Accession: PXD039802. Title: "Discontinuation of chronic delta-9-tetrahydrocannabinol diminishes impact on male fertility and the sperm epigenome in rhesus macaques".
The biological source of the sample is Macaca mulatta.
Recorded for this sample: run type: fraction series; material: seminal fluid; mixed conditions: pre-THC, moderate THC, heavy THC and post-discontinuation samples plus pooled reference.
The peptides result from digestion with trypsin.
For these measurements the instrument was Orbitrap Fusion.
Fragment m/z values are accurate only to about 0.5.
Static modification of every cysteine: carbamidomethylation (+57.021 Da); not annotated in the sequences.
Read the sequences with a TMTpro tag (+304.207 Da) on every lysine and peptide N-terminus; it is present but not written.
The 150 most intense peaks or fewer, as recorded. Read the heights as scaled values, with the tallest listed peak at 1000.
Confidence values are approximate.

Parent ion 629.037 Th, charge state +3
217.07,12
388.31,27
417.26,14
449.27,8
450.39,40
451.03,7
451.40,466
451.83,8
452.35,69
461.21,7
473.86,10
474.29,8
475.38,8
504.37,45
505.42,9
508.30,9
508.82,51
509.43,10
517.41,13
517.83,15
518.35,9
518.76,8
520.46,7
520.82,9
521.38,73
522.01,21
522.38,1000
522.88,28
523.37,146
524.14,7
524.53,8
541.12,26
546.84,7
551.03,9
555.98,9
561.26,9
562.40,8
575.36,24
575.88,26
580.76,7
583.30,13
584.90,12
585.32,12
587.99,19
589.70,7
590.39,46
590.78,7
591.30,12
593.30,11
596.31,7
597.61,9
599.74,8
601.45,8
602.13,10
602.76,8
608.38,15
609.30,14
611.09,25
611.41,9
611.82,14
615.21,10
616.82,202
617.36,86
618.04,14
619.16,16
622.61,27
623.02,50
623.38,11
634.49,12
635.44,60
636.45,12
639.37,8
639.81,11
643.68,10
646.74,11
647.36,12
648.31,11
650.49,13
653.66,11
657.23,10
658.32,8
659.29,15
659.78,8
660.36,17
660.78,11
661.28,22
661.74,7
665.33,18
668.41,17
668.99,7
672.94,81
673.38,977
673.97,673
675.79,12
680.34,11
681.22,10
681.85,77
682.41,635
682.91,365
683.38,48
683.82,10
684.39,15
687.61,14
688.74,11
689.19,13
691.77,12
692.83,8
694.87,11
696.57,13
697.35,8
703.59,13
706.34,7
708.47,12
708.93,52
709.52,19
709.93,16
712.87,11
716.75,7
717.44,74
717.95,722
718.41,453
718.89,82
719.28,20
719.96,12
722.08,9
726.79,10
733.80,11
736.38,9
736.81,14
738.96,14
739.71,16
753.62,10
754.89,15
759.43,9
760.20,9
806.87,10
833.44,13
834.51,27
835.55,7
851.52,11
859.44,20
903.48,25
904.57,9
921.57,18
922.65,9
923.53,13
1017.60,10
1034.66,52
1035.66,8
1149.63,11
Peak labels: 451.40 y1, 504.37 y2-H2O, 505.42 y2-H2O isotope, 508.82 b7-H2O^2, 522.38 y2, 575.36 b8^2, 590.39 b3, 616.82 b9-H2O^2, 635.44 y3, 636.45 y3 isotope, 673.38 b10-H2O^2, 682.41 b10^2, 708.93 b11-H2O^2, 717.95 b11^2, 903.48 b6-H2O, 904.57 b6-H2O isotope, 1034.66 b7, 1035.66 b7 isotope
Assignment: GIDPFSLDTLAK
Est. probability: 99%
Next best: none
Monoisotopic mass: 1884.0854 Da | Matched intensity: 54% | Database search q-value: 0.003 | Neutral mass: 1884.089 Da | Residues the ladder does not order: G1-D3, P4-L7